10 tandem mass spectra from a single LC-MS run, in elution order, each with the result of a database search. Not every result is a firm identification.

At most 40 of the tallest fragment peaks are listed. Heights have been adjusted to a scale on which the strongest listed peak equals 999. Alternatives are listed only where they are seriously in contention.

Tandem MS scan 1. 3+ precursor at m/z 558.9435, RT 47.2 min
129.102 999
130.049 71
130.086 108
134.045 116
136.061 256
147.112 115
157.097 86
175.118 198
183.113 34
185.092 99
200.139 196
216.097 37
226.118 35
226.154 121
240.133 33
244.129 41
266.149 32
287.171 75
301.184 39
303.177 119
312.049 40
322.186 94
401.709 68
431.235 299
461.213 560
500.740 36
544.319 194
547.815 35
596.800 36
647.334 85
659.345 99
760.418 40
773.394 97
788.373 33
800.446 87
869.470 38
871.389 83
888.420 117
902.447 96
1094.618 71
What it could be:
- KVNNGSSVDNDIQQR at M+1 (0.60)
- KVNN[Deamidated]GSSVDNDIQQR (0.30)
- KVN[Deamidated]NGSSVDNDIQQR (0.05)
Peak labels for the leading candidate:
129.102 999 unknown
130.049 71 unknown
130.086 108 unknown
134.045 116 unknown
136.061 256 unknown
147.112 115 unknown
157.097 86 unknown
175.118 198 y(1)
183.113 34 unknown
185.092 99 unknown
200.139 196 unknown
216.097 37 unknown
226.118 35 unknown
226.154 121 unknown
240.133 33 unknown
244.129 41 unknown
266.149 32 unknown
287.171 75 unknown
301.184 39 unknown
303.177 119 y(2)
312.049 40 unknown
322.186 94 unknown
401.709 68 unknown
431.235 299 y(3)
461.213 560 unknown
500.740 36 unknown
544.319 194 y(4)
547.815 35 unknown
596.800 36 unknown
647.334 85 unknown
659.345 99 y(5)
760.418 40 unknown
773.394 97 y(6)
788.373 33 unknown
800.446 87 unknown
869.470 38 unknown
871.389 83 y(7)-17
888.420 117 y(7)
902.447 96 unknown
1094.618 71 unknown

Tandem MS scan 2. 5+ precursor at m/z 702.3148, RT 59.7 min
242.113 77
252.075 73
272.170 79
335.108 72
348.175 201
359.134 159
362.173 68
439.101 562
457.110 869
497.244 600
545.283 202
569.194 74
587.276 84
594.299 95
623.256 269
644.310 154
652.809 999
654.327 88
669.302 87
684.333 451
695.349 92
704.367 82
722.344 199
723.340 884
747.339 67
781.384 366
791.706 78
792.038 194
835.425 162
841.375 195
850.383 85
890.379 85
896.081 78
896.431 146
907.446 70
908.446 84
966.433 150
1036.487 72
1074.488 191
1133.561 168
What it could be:
- AGRPDPEPSEPSKEGQESSDRQPPS[Phospho]PPGPEER at M+1 (0.80)
Peak labels:
242.113 77 unknown
252.075 73 unknown
272.170 79 unknown
335.108 72 unknown
348.175 201 unknown
359.134 159 unknown
362.173 68 b(7)(2+)
439.101 562 unknown
457.110 869 unknown
497.244 600 b(5)
545.283 202 unknown
569.194 74 unknown
587.276 84 y(5)
594.299 95 b(6)
623.256 269 unknown
644.310 154 unknown
652.809 999 unknown
654.327 88 unknown
669.302 87 unknown
684.333 451 y(6)
695.349 92 a(7)
704.367 82 unknown
722.344 199 y(13)-98(2+)
723.340 884 b(7)
747.339 67 unknown
781.384 366 y(7)
791.706 78 unknown
792.038 194 unknown
835.425 162 unknown
841.375 195 unknown
850.383 85 unknown
890.379 85 unknown
896.081 78 unknown
896.431 146 unknown
907.446 70 unknown
908.446 84 unknown
966.433 150 y(18)-98(2+)
1036.487 72 b(10)
1074.488 191 unknown
1133.561 168 unknown

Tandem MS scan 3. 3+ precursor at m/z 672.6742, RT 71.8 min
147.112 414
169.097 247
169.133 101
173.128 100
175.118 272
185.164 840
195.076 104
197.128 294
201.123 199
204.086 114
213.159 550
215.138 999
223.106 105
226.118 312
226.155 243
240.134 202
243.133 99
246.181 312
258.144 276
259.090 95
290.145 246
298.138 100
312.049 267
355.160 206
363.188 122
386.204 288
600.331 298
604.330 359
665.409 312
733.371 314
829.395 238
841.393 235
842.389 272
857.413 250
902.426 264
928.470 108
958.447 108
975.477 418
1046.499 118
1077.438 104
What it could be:
- VLEEEKEAINQETVQ[Deamidated]QK (0.45)
- VLEEEKEAINQETVQQ[Deamidated]K (0.40)
Peak labels for the leading candidate:
147.112 414 y(1)
169.097 247 unknown
169.133 101 unknown
173.128 100 unknown
175.118 272 unknown
185.164 840 a(2)
195.076 104 unknown
197.128 294 unknown
201.123 199 unknown
204.086 114 unknown
213.159 550 b(2)
215.138 999 unknown
223.106 105 unknown
226.118 312 unknown
226.155 243 unknown
240.134 202 unknown
243.133 99 unknown
246.181 312 unknown
258.144 276 y(2)-17
259.090 95 unknown
290.145 246 unknown
298.138 100 unknown
312.049 267 unknown
355.160 206 unknown
363.188 122 unknown
386.204 288 y(3)-18
600.331 298 unknown
604.330 359 y(5)
665.409 312 unknown
733.371 314 y(6)
829.395 238 y(14)-17(2+)
841.393 235 unknown
842.389 272 unknown
857.413 250 b(7)
902.426 264 y(15)(2+)
928.470 108 b(8)
958.447 108 y(8)-17
975.477 418 y(8)
1046.499 118 unknown
1077.438 104 unknown

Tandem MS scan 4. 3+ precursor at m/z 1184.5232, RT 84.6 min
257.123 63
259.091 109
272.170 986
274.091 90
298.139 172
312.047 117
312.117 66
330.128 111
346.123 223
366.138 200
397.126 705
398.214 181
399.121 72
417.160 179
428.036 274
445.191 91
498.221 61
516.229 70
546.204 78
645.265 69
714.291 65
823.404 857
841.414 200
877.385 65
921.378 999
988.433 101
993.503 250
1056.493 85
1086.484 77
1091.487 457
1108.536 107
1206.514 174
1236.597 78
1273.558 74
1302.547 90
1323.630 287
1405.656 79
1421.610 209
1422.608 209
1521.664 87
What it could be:
- VSEEAESQQQWDTAKGEQVSQN[Deamidated]GLPAEQGS[Phospho]PR (0.90)
PTMs: deamidation on N22 and phosphorylation on S30; Elemental formula: C143H224N43O61P; Cleavages seen: 10 of 31
Peak labels:
257.123 63 QQ internal
259.091 109 EE internal
272.170 986 y(2)
274.091 90 unknown
298.139 172 b(3)-18
312.047 117 unknown
312.117 66 EEA-18 internal
330.128 111 EEA internal
346.123 223 SEE internal
366.138 200 unknown
397.126 705 unknown
398.214 181 y(4)-98
399.121 72 unknown
417.160 179 SEEA internal
428.036 274 unknown
445.191 91 b(4)
498.221 61 b(5)-18
516.229 70 b(5)
546.204 78 unknown
645.265 69 b(6)
714.291 65 b(7)-18
823.404 857 y(8)-98
841.414 200 unknown
877.385 65 unknown
921.378 999 y(8)
988.433 101 b(9)
993.503 250 y(10)-98
1056.493 85 unknown
1086.484 77 unknown
1091.487 457 y(10)
1108.536 107 y(11)-98
1206.514 174 y(11)
1236.597 78 y(12)-98
1273.558 74 y(23)-18(2+)
1302.547 90 b(11)
1323.630 287 y(13)-98
1405.656 79 unknown
1421.610 209 y(13)
1422.608 209 y(13) 13C
1521.664 87 unknown

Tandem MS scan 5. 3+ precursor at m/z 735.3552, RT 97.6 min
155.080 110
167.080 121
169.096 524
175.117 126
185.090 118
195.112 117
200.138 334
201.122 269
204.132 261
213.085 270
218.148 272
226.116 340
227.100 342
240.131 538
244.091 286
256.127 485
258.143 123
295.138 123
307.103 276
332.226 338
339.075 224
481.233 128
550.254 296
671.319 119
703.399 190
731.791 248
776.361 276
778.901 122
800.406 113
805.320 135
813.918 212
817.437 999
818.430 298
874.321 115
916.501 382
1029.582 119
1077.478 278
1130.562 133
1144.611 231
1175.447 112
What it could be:
- PASPQS[Phospho]PESVDLVNEELKGK (0.98)
PTMs: phosphorylation on S6; Elemental formula: C91H151N24O37P; Cleavages seen: 12 of 19; Specificity: one end was not made by the enzyme
Peak labels:
155.080 110 unknown
167.080 121 SP-18 internal
169.096 524 b(2)
175.117 126 unknown
185.090 118 SP internal
195.112 117 unknown
200.138 334 unknown
201.122 269 unknown
204.132 261 y(2)
213.085 270 unknown
218.148 272 unknown
226.116 340 PQ internal
227.100 342 PE internal
240.131 538 unknown
244.091 286 NE internal
256.127 485 b(3)
258.143 123 unknown
295.138 123 unknown
307.103 276 unknown
332.226 338 y(3)
339.075 224 unknown
481.233 128 b(5)
550.254 296 b(6)-98
671.319 119 unknown
703.399 190 y(6)
731.791 248 unknown
776.361 276 b(8)-98
778.901 122 y(14)(2+)
800.406 113 y(7)-17
805.320 135 unknown
813.918 212 unknown
817.437 999 y(7)
818.430 298 unknown
874.321 115 b(8)
916.501 382 y(8)
1029.582 119 y(9)
1077.478 278 b(11)-98
1130.562 133 unknown
1144.611 231 y(10)
1175.447 112 b(11)

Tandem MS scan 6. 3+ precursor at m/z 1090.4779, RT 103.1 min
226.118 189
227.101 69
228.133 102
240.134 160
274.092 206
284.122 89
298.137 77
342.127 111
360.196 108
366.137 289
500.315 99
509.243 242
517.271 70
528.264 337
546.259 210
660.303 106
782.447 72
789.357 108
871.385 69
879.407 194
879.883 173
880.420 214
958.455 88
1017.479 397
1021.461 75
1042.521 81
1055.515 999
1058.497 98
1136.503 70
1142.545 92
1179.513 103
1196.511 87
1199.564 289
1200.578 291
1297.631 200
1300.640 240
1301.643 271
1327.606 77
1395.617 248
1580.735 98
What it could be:
- TTLS[Phospho]RLQSTEFS[Phospho]PSGSETGSPGLQNGEGQR at M+1 (0.20)
- TT[Phospho]LSRLQSTEFS[Phospho]PSGSETGSPGLQNGEGQR at M+1 (0.15)
- T[Phospho]TLSRLQSTEFS[Phospho]PSGSETGSPGLQNGEGQR at M+1 (0.10)
- TTLS[Phospho]RLQS[Phospho]TEFSPSGSETGSPGLQNGEGQR at M+1 (0.10)
Peak labels for the leading candidate:
226.118 189 unknown
227.101 69 unknown
228.133 102 unknown
240.134 160 unknown
274.092 206 unknown
284.122 89 unknown
298.137 77 unknown
342.127 111 unknown
360.196 108 y(3)
366.137 289 unknown
500.315 99 unknown
509.243 242 unknown
517.271 70 unknown
528.264 337 y(10)(2+)
546.259 210 y(5)
660.303 106 y(6)
782.447 72 b(7)-98
789.357 108 unknown
871.385 69 b(16)-98(2+)
879.407 194 y(18)(2+)
879.883 173 unknown
880.420 214 b(7)
958.455 88 y(9)
1017.479 397 unknown
1021.461 75 unknown
1042.521 81 unknown
1055.515 999 y(10)
1058.497 98 unknown
1136.503 70 unknown
1142.545 92 y(11)
1179.513 103 unknown
1196.511 87 unknown
1199.564 289 y(12)
1200.578 291 y(12) 13C
1297.631 200 unknown
1300.640 240 unknown
1301.643 271 unknown
1327.606 77 unknown
1395.617 248 unknown
1580.735 98 unknown

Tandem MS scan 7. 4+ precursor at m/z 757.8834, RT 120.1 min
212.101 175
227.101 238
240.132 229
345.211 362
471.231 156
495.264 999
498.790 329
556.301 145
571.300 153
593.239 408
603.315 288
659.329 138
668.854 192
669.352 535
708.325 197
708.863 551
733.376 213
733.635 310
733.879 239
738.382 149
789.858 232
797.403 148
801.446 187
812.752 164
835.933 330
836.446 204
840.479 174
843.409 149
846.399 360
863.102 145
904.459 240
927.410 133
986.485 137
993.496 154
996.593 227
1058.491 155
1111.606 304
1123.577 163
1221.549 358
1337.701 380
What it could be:
- S[Phospho]PARTPPASLYHGYLPEN[Deamidated]GVLRPEPTK (0.90)
PTMs: phosphorylation on S1 and deamidation on N18; Elemental formula: C133H207N36O43P; Cleavages seen: 12 of 26
Peak labels:
212.101 175 unknown
227.101 238 PE internal
240.132 229 unknown
345.211 362 y(3)
471.231 156 LYHG internal
495.264 999 b(5)-98
498.790 329 y(9)(2+)
556.301 145 y(10)(2+)
571.300 153 y(5)
593.239 408 b(5)
603.315 288 y(16)(3+)
659.329 138 b(13)-98(2+)
668.854 192 unknown
669.352 535 y(12)(2+)
708.325 197 b(13)(2+)
708.863 551 unknown
733.376 213 precursor-98(4+)
733.635 310 unknown
733.879 239 unknown
738.382 149 unknown
789.858 232 b(14)(2+)
797.403 148 b(15)-98(2+)
801.446 187 unknown
812.752 164 y(22)(3+)
835.933 330 y(15)(2+)
836.446 204 unknown
840.479 174 y(7)
843.409 149 unknown
846.399 360 b(15)(2+)
863.102 145 unknown
904.459 240 y(16)(2+)
927.410 133 b(9)-18
986.485 137 unknown
993.496 154 unknown
996.593 227 y(9)
1058.491 155 b(10)
1111.606 304 y(10)
1123.577 163 b(11)-98
1221.549 358 b(11)
1337.701 380 y(12)

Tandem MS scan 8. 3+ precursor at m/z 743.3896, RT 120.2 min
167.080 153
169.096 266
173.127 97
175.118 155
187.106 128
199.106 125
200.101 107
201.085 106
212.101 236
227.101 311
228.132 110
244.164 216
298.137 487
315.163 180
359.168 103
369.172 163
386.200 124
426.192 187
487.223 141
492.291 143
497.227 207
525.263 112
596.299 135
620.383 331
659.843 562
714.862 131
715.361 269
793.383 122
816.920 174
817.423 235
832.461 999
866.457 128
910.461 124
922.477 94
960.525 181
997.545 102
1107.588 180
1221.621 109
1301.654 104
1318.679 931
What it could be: unassigned

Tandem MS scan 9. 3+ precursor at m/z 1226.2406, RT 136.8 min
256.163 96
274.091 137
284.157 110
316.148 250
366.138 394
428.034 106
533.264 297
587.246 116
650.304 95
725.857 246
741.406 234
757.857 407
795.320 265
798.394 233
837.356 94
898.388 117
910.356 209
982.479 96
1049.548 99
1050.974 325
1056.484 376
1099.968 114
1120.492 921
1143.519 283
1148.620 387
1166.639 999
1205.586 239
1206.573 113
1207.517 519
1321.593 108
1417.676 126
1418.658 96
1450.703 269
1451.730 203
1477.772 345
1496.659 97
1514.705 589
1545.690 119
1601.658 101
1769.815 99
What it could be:
- LAALKDEPQTVPDVPSFGES[Phospho]PPLSPIDM[Oxidation]DTQER at M+1 (0.65)
- LAALKDEPQTVPDVPS[Phospho]FGESPPLSPIDM[Oxidation]DTQER at M+1 (0.25)
Peak labels for the leading candidate:
256.163 96 b(3)
274.091 137 unknown
284.157 110 VPS internal
316.148 250 unknown
366.138 394 unknown
428.034 106 unknown
533.264 297 y(4)
587.246 116 unknown
650.304 95 unknown
725.857 246 y(13)-64(2+)
741.406 234 b(7)
757.857 407 y(13)(2+)
795.320 265 y(6)
798.394 233 unknown
837.356 94 unknown
898.388 117 unknown
910.356 209 y(7)
982.479 96 unknown
1049.548 99 b(10)-18
1050.974 325 y(19)-98(2+)
1056.484 376 y(9)-64
1099.968 114 y(19)(2+)
1120.492 921 y(9)
1143.519 283 y(10)-64
1148.620 387 b(11)-18
1166.639 999 b(11)
1205.586 239 unknown
1206.573 113 y(22)-98(2+)
1207.517 519 y(10)
1321.593 108 unknown
1417.676 126 y(12)
1418.658 96 unknown
1450.703 269 y(13)-64
1451.730 203 unknown
1477.772 345 b(14)
1496.659 97 unknown
1514.705 589 y(13)
1545.690 119 unknown
1601.658 101 unknown
1769.815 99 y(16)-98

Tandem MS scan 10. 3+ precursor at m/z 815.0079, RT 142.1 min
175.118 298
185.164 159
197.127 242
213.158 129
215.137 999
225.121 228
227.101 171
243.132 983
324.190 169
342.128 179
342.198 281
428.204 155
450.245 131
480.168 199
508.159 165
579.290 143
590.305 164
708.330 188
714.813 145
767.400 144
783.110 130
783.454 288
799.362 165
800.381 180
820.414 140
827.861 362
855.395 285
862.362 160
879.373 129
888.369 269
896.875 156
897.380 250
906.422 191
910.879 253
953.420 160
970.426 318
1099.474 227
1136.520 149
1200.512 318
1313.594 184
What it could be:
- ELVLS[Phospho]S[Phospho]PEDLTQDFEEM[Oxidation]KR at M+1 (0.65)
- ELVLSS[Phospho]PEDLT[Phospho]QDFEEM[Oxidation]KR at M+1 (0.20)
- ELVLS[Phospho]SPEDLT[Phospho]QDFEEM[Oxidation]KR at M+1 (0.10)
Peak labels for the leading candidate:
175.118 298 y(1)
185.164 159 LV-28 internal
197.127 242 unknown
213.158 129 LV internal
215.137 999 a(2)
225.121 228 b(2)-18
227.101 171 PE internal
243.132 983 b(2)
324.190 169 b(3)-18
342.128 179 PED internal
342.198 281 b(3)
428.204 155 y(6)(2+)
450.245 131 y(3)
480.168 199 unknown
508.159 165 unknown
579.290 143 y(4)
590.305 164 unknown
708.330 188 y(5)
714.813 145 unknown
767.400 144 unknown
783.110 130 unknown
783.454 288 unknown
799.362 165 unknown
800.381 180 unknown
820.414 140 unknown
827.861 362 unknown
855.395 285 y(6)
862.362 160 unknown
879.373 129 unknown
888.369 269 unknown
896.875 156 unknown
897.380 250 unknown
906.422 191 y(7)-64
910.879 253 y(14)(2+)
953.420 160 unknown
970.426 318 y(7)
1099.474 227 unknown
1136.520 149 unknown
1200.512 318 unknown
1313.594 184 unknown

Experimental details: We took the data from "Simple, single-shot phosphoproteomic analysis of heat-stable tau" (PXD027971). The study covers Macaca mulatta and Rattus norvegicus. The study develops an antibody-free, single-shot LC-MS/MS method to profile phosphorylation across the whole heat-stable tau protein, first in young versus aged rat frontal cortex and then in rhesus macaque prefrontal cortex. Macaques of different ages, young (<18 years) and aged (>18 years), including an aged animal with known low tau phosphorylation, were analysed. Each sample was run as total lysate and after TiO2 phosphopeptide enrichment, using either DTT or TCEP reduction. The sample: material: dorsolateral prefrontal cortex; time: 7 years of age; age group: young; extract: heat-stable fraction, TiO2 phosphopeptide enrichment. The sample was digested using trypsin. Spectra were acquired on Q Exactive.